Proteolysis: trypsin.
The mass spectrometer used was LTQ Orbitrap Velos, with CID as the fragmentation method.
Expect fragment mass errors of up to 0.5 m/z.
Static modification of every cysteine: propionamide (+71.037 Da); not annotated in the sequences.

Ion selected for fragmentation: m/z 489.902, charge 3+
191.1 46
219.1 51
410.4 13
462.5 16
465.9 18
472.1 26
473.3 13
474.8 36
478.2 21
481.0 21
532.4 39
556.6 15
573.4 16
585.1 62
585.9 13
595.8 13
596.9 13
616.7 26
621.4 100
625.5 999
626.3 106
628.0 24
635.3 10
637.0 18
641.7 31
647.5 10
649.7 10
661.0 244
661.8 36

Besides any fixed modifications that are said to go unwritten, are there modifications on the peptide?
None to report.

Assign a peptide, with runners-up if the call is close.
- FAGEDEQFHFIK (0.99)

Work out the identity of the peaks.
a2 at 191.1, b2 at 219.1, y7^2 at 474.8, y8^2 at 532.4, y10^2 at 625.5, y11^2 at 661.0